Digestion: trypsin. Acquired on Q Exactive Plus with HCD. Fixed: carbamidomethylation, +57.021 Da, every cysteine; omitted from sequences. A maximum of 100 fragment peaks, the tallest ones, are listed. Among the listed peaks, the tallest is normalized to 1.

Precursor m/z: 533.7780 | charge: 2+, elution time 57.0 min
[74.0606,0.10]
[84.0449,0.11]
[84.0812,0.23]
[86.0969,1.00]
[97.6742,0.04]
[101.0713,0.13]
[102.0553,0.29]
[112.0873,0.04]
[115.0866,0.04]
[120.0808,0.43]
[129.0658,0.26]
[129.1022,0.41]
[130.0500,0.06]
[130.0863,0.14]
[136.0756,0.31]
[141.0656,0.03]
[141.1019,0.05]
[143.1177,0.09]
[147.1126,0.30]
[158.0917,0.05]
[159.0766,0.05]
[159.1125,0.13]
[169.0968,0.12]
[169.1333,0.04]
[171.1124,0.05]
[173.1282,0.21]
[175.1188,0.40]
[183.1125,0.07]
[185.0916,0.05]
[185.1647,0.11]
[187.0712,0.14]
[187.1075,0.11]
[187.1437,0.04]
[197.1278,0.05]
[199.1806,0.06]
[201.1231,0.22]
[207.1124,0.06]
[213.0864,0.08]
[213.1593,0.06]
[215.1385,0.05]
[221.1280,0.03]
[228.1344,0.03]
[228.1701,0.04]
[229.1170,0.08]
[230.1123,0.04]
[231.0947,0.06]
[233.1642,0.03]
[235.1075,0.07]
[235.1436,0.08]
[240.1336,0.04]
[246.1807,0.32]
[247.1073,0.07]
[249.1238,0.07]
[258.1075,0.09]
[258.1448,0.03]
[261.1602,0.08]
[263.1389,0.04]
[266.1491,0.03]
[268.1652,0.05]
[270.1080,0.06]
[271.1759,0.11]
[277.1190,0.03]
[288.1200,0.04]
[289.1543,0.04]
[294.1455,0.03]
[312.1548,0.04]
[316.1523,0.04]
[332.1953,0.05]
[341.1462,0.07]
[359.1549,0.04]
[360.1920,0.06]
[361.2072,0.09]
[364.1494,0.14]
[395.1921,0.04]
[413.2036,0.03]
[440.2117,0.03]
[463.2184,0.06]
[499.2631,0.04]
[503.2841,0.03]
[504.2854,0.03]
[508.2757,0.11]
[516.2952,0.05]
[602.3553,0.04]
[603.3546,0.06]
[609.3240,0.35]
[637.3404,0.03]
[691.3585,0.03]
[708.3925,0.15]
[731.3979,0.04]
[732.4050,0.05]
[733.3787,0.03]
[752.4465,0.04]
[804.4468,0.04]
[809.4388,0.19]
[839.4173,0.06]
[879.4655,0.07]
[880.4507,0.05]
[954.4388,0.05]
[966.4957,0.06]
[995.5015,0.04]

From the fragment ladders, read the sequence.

With a charge of 2+, the precursor at m/z 533.7780 amounts to 1065.541 Da as a neutral molecule.

Start at 19.018 (water plus a proton) and follow the y series from the C-terminus:
y1 147.1126: +128.0948 = K
y2 246.1807: +99.0681 = V
y3 361.2072: +115.0265 = D
y4 508.2757: +147.0685 = F
y5 609.3240: +101.0483 = T
y6 708.3925: +99.0685 = V
y7 809.4388: +101.0463 = T
y? 995.5015: +186.0627 = maybe W, or A + D, or E + G; order not shown
Subtracting the last y ion from MH+: 71.05 = A

b-ion series, N-terminus onward, starting at 1.007 (a proton):
b? 129.0658: +128.0585 = maybe Q, or A + G; order not shown
b? 258.1075: +129.0417 = E
b? 359.1549: +101.0474 = T

Given the precursor mass, the b ion at 129.0658 and the y ion at 995.5015 break bonds that are 57.01 apart: G

We match the spectrum to AGETVTFDVK, calculated mass 1065.534 Da.

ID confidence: good, 90%
Assignments: 74.0606 = Imm-T | 84.0449 = Imm-E-H2O | 84.0812 = Imm-K-NH3 | 101.0713 = a2 | 102.0553 = Imm-E | 120.0808 = Imm-F | 129.0658 = b2 | 129.1022 = y1-H2O | 130.0863 = y1-NH3 | 147.1126 = y1 | 228.1701 = y2-H2O | 230.1123 = a3 | 246.1807 = y2 | 258.1075 = b3 | 270.1080 = int(GET-H2O) | 288.1200 = int(GET) | 341.1462 = b4-H2O | 359.1549 = b4 | 361.2072 = y3 | 364.1494 = int(TFD) | 440.2117 = b5-H2O | 463.2184 = int(VTFD) | 508.2757 = y4 | 609.3240 = y5 | 691.3585 = y6-NH3 | 708.3925 = y6 | 809.4388 = y7 | 995.5015 = y9